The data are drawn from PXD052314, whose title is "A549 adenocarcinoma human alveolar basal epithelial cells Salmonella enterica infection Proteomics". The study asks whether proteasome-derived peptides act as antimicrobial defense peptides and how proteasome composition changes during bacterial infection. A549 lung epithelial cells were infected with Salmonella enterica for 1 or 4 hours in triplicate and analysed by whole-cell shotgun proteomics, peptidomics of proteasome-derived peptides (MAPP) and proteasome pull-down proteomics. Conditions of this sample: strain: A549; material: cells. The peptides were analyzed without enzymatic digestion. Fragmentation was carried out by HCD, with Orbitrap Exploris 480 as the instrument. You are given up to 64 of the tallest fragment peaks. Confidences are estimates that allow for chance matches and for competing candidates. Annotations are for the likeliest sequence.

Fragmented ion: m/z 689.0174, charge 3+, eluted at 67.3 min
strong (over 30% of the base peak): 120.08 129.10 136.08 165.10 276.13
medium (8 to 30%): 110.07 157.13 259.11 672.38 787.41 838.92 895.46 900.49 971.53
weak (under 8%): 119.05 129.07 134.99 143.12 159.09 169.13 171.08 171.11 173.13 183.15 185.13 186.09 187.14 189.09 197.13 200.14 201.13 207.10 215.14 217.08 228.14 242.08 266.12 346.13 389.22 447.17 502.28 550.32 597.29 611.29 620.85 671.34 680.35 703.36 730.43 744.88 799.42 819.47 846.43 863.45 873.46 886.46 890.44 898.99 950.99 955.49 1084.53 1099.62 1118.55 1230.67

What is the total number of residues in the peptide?
18 residues long.

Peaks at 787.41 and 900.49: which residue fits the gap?
Gap of 113.08 observed, consistent with residue mass 113.08 for leucine or isoleucine (L/I).

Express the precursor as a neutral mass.
Neutral mass = 3 × (m/z − 1.00728) = 2064.030 Da.

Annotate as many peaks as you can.
502.28 → y4+
672.38 → y6+ +GL
787.41 → y7+ +D
900.49 → y8+ +I
971.53 → y9+ +A
1099.62 → y10+ +K
550.32 → y10++
1230.67 → y11+ +M
680.35 → y12++ +E
744.88 → y13++ +E
838.92 → y15++ +TS
895.46 → y16++ +L
276.13 → b2+ +FQ
389.22 → b3+ +L
886.46 → y16-H2O++
950.99 → y17-NH3++
259.11 → b2-NH3+
143.12 → int(GL-CO)
157.13 → int(AI-CO)
171.08 → int(TS-H2O)
171.11 → int(GL)
185.13 → int(AI)
187.14 → int(LT-CO)
189.09 → int(TS)
197.13 → int(LT-H2O)
200.14 → int(KA)
215.14 → int(LT)
217.08 → int(SE)
228.14 → int(LN)
346.13 → int(SEE)
447.17 → int(TSEE)
120.08 → Imm-F

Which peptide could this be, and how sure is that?
1) FQLTSEEMKAIDGLNRNV (confidence 0.99)

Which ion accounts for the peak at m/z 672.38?
It is y6+ at m/z 672.38: the last 6 residues (GLNRNV), charge 1+.